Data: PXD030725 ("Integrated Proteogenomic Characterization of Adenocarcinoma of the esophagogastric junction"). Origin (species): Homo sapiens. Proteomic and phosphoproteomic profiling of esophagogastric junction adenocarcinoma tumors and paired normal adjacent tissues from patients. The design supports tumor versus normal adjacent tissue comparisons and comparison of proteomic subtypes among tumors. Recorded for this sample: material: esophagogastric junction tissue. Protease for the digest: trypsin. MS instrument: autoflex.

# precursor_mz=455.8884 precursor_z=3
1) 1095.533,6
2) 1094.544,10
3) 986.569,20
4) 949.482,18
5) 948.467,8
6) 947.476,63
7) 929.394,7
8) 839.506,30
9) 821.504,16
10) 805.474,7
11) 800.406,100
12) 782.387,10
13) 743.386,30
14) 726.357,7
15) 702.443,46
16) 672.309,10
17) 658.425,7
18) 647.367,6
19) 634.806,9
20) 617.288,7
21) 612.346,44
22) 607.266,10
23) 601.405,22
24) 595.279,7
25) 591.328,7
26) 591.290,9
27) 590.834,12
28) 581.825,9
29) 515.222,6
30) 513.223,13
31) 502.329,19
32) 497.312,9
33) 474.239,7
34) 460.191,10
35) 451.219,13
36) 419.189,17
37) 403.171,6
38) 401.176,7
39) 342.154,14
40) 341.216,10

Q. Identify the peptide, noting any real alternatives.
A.
- PSSFFGMDRPPK (prob. 99%)

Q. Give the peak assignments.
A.
y7+ 800.406
y8+ 947.476
y5+ 612.346
y6+ 743.386
b4+ 419.189
b9++ 513.223
y7-H2O+ 782.387
y3+ 341.216
y9+ 1094.544
y11++ 634.806
y4+ 497.312
y10++ 591.290
y6-NH3+ 726.357
y8++ 474.239
b4-H2O+ 401.176

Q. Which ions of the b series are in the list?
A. b4 and b9.